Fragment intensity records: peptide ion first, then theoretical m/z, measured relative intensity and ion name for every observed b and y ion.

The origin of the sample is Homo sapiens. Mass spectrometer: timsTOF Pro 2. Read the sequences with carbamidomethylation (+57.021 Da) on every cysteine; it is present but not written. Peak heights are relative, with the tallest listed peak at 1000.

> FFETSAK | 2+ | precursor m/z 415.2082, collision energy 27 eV
295.144 [744] (b2),
305.182 [768] (y3),
406.230 [904] (y4),
535.272 [704] (y5),
682.341 [1000] (y6)

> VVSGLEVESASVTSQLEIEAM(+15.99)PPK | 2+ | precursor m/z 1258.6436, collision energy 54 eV
559.291 [171] (y5),
813.435 [156] (b8),
930.460 [192] (y8),
1058.536 [262] (b11),
1258.635 [213] (y11),
1258.652 [1000] (b13)

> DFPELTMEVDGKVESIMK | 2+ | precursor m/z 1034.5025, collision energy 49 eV
278.153 [891] (y2),
478.269 [750] (y4),
489.198 [978] (b4),
602.282 [641] (b5),
607.312 [837] (y5),
703.330 [1000] (b6),
891.497 [272] (y8),
963.413 [707] (b8),
1006.524 [272] (y9),
1062.481 [413] (b9),
1105.592 [967] (y10),
1234.635 [609] (y11),
1365.675 [424] (y12),
1466.723 [326] (y13),
1579.807 [565] (y14)

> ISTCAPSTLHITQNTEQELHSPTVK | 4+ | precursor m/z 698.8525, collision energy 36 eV
201.123 [230] (b2),
444.282 [312] (y4),
531.314 [248] (y5),
584.304 [408] (y10^2),
668.373 [227] (y6),
781.457 [245] (y7),
862.944 [270] (y15^2),
910.499 [74] (y8),
931.474 [316] (y16^2),
1038.558 [142] (y9),
1082.056 [362] (y19^2),
1130.582 [145] (y20^2),
1166.101 [1000] (y21^2),
1268.648 [277] (y11),
1382.691 [259] (y12),
1524.748 [245] (b14)

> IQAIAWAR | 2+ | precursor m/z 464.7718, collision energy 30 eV
242.150 [234] (b2),
246.156 [183] (y2),
432.235 [269] (y3),
503.272 [542] (y4),
616.357 [215] (y5),
687.394 [1000] (y6),
815.452 [641] (y7)

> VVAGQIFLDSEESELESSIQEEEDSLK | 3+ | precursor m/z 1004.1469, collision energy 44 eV
455.261 [1000] (b5),
568.345 [500] (b6),
591.298 [800] (y5),
715.414 [670] (b7),
753.862 [980] (y13^2),
828.498 [640] (b8),
849.384 [770] (y7),
943.525 [490] (b9),
977.442 [980] (y8),
1090.526 [240] (y9),
1091.972 [300] (y19^2),
1159.599 [710] (b11),
1177.558 [400] (y10),
1264.590 [400] (y11)

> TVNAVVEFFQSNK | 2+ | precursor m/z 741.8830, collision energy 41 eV
315.166 [1000] (b3),
348.188 [461] (y3),
386.203 [546] (b4),
476.246 [879] (y4),
485.272 [489] (b5),
623.315 [539] (y5),
713.383 [163] (b7),
770.383 [440] (y6),
899.426 [575] (y7),
998.494 [468] (y8),
1097.563 [603] (y9),
1168.600 [326] (y10),
1282.643 [305] (y11),
1381.711 [64] (y12)